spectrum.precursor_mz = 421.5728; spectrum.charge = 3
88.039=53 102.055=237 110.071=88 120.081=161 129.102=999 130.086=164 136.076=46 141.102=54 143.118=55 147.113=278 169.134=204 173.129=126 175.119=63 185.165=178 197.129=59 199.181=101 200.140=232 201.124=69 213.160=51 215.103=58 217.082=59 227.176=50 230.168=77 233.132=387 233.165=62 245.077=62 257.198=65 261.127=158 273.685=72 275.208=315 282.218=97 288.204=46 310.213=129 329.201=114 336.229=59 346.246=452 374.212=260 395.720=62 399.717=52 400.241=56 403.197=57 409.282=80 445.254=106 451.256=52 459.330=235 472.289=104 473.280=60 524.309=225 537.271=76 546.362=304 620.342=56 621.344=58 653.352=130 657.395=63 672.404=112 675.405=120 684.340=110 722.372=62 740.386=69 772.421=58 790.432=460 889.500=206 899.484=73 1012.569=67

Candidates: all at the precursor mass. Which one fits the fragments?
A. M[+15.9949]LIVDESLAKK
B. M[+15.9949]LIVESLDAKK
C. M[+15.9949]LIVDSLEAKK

Answer: A (M[+15.9949]LIVDESLAKK).

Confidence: secure, 99%
Ions assigned: 129.102 -> y1-H2O, 790.432 -> y7, 346.246 -> y3, 233.132 -> a2, 275.208 -> y2, 546.362 -> y5, 147.113 -> y1, 374.212 -> b3, 102.055 -> imm(E), 459.330 -> y4, 200.140 -> AK internal, 524.309 -> b5-CH4SO, 889.500 -> y8, 185.165 -> IV-CO internal, 130.086 -> y1-NH3, 261.127 -> b2, 653.352 -> b6-CH4SO, 310.213 -> b3-CH4SO, 173.129 -> SL-CO internal, 675.405 -> y6, 329.201 -> y6-H2O++, 445.254 -> y8++, 199.181 -> LI-CO internal, 409.282 -> b4-CH4SO, 230.168 -> y4++, 273.685 -> y5++, 740.386 -> b7-CH4SO, 201.124 -> SL internal, 257.198 -> y2-H2O, 657.395 -> y6-H2O, 245.077 -> DE internal, 395.720 -> y7++, 473.280 -> b4, 197.129 -> b2-CH4SO, 217.082 -> ES internal, 772.421 -> y7-H2O, 215.103 -> VD internal, 400.241 -> prec-CH4SO+++, 88.039 -> imm(D), 213.160 -> IV internal, 227.176 -> LI internal